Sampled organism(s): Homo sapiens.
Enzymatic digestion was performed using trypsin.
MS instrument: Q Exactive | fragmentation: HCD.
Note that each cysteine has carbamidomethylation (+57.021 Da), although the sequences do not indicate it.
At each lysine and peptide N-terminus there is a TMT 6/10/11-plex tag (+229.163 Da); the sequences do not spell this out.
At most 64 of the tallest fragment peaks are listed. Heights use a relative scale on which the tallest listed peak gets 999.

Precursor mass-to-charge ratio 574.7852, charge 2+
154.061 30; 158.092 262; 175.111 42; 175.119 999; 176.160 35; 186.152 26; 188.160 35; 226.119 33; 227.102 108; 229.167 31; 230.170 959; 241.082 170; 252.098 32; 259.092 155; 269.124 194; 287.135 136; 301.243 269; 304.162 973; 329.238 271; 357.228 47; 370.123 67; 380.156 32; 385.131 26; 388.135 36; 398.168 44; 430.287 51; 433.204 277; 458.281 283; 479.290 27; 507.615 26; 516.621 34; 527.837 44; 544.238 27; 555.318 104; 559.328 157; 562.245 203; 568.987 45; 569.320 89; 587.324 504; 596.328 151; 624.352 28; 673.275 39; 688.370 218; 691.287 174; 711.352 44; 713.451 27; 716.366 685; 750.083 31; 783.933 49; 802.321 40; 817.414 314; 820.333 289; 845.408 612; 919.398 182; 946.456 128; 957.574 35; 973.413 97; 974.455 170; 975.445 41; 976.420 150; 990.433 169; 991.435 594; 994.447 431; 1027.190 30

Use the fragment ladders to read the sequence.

The precursor m/z of 574.7852 at charge 2+ translates to a neutral mass of 1147.556 Da.

y series from the C-terminal end, starting value H2O + H+ (19.018):
y1 175.119: +156.101 = R
y2 304.162: +129.043 = E
y3 433.204: +129.042 = E
y4 562.245: +129.041 = E
y5 691.287: +129.042 = E
y6 820.333: +129.046 = E
MH+ - last y ion: 328.23 = V with the terminal +229.16

We read the b series from the N-terminus, starting from a proton (1.007):
b1 329.238: +328.231 = V with the terminal +229.16
b2 458.281: +129.043 = E
b3 587.324: +129.043 = E
b4 716.366: +129.042 = E
b5 845.408: +129.042 = E
b6 974.455: +129.047 = E
Step from the last b ion to MH+ less water: 156.10 = R

This spectrum was matched to VEEEEER, which has a computed mass of 1147.556 Da.

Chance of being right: 99%
Labelled peaks: 175.119 = y1 | 304.162 = y2 | 230.170 = intact tag | 716.366 = b4 | 845.408 = b5 | 587.324 = b3 | 817.414 = a5 | 820.333 = y6 | 458.281 = b2 | 433.204 = y3 | 329.238 = b1 | 301.243 = a1 | 158.092 = y1-NH3 | 688.370 = a4 | 562.245 = y4 | 691.287 = y5 | 241.082 = int(EE-H2O) | 974.455 = b6 | 559.328 = a3 | 259.092 = int(EE) | 287.135 = y2-NH3 | 946.456 = a6 | 370.123 = int(EEE-H2O) | 430.287 = a2 | 802.321 = y6-H2O | 673.275 = y5-H2O | 388.135 = int(EEE) | 544.238 = y4-H2O